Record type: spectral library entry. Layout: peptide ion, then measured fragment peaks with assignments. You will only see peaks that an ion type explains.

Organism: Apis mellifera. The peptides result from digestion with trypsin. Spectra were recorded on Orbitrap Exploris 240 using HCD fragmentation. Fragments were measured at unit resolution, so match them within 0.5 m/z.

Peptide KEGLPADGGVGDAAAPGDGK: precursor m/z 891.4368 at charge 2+
147.22;68 [y1]
186.22;82 [y2-H2O]
204.23;255 [y2]
240.22;79 [b2-H2O]
258.24;115 [b2]
301.28;35 [y3-H2O]
315.23;45 [b3]
319.20;76 [y3]
376.26;99 [y4]
400.27;160 [a4]
410.27;77 [b4-H2O]
428.23;186 [b4]
429.27;40 [b4 isotope]
455.25;172 [y5-H2O]
473.32;1000 [y5]
474.20;132 [y5 isotope]
497.32;95 [a5]
526.30;69 [y6-H2O]
544.38;178 [y6]
545.34;38 [y6 isotope]
568.39;39 [a6]
596.34;34 [b6]
615.35;35 [y7]
686.42;93 [y8]
711.41;89 [b7]
712.39;50 [b7 isotope]
740.40;45 [a8]
858.49;71 [y10]
882.51;125 [precursor-H2O++]
924.52;40 [b10]
1071.65;83 [y13]
1096.66;52 [b12]
1186.67;39 [y14]
1239.74;37 [y15-H2O]
1309.71;126 [b15]
1310.66;62 [b15 isotope]
1354.76;193 [y16]
1355.73;78 [y16 isotope]
Reliability: 0.99

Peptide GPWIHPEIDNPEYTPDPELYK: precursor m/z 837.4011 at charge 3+
147.15;119 [y1]
155.19;123 [b2]
159.16;148 [imm(W)]
310.24;226 [y2]
423.34;203 [y3]
534.37;62 [y4-H2O]
552.28;205 [y4]
553.23;88 [y4 isotope]
563.31;156 [y9++ or a5]
591.41;267 [b5]
649.46;1000 [y5]
650.40;421 [y5 isotope]
688.42;68 [b6]
764.50;68 [y6]
817.38;67 [b7]
861.49;350 [y7]
962.61;172 [y8]
1045.66;115 [b9]
1046.59;73 [b9 isotope]
1125.64;151 [y9]
1159.65;326 [b10]
Reliability: 0.99

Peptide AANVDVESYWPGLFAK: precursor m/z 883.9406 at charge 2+
136.17;45 [imm(Y)]
143.24;155 [b2]
147.18;72 [y1]
159.20;88 [imm(W)]
218.23;97 [y2]
240.25;74 [b3-NH3]
257.16;417 [b3]
328.27;140 [a4]
339.28;42 [b4-NH3]
356.23;75 [b4]
365.27;206 [y3]
366.23;61 [y3 isotope]
453.24;37 [b5-H2O]
454.25;89 [b5-NH3]
471.30;99 [b5]
478.36;64 [y4]
535.37;60 [y5]
614.41;55 [y6-H2O]
632.44;1000 [y6]
633.42;360 [y6 isotope]
818.52;150 [y7]
819.53;100 [y7 isotope]
981.56;39 [y8]
1068.66;64 [y9]
1197.69;83 [y10]
1198.69;77 [y10 isotope]
1411.81;57 [y12]
1412.81;48 [y12 isotope]
Reliability: 0.99

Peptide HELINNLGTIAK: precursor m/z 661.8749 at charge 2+
129.24;475 [y1-H2O]
147.22;553 [y1]
200.24;136 [y2-H2O]
201.17;344 [y2-NH3]
218.25;520 [y2]
239.23;588 [a2]
249.17;393 [b2-H2O]
267.20;1000 [b2]
331.25;168 [y3]
362.25;481 [b3-H2O]
380.27;256 [b3]
489.39;173 [y5]
493.39;181 [b4]
704.43;133 [b6-NH3]
721.45;212 [b6]
975.63;179 [b9-NH3]
Reliability: 0.99